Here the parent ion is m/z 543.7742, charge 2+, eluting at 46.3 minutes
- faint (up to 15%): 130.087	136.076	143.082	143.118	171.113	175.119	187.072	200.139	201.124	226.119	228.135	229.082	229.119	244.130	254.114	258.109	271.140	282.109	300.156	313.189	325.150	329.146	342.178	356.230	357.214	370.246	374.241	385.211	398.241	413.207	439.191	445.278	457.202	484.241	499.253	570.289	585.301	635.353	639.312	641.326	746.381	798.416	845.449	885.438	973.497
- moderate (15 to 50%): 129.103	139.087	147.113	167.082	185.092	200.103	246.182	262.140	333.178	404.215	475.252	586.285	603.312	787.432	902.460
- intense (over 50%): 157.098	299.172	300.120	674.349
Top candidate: (+42.01)-AADLAQAAADK
Confidence: probable
Close rivals: none close
Modifications: acetylation on the N-terminus
Chemical formula: C45H75N13O18
Theoretical neutral mass: 1085.5353 Da
Share of listed intensity explained: 73%
Protein: Putative cuticle protein (BmorCPH3, C0H6F9)
Stretches of unproven order: none
Assignments:
mz,ion
300.120,b3+
157.098,a2+
674.349,y7+
902.460,y9+
185.092,b2+
475.252,y5+
167.082,b2-H2O+
129.103,y1-H2O+
404.215,y4+
787.432,y8+
333.178,y3+
147.113,y1+
603.312,y6+
586.285,y6-NH3+
262.140,y2+
200.103,AQ internal
271.140,AQA internal
413.207,b4+
201.124,DL-CO internal
342.178,AQAA internal
973.497,y10+
130.087,y1-NH3+
385.211,y8-H2O++
229.119,DL internal
300.156,ADL internal
585.301,y6-H2O+
282.109,b3-H2O+
258.109,AAD internal
143.082,AA internal
187.072,AD internal
329.146,AAAD internal
313.189,LAQ internal
484.241,b5+
885.438,y9-NH3+
244.130,y2-H2O+

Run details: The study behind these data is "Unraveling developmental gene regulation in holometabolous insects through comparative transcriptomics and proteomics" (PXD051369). Origin (species): Bombyx mori. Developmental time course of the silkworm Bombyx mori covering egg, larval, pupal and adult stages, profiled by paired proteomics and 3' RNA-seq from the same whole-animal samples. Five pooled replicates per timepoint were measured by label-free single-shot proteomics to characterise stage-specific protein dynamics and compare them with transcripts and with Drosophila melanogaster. Sample conditions: material: whole animal; time: pupa, day 3 post-pupation; stage: pupa. enzyme=trypsin. Acquisition: HCD on Orbitrap Exploris 480.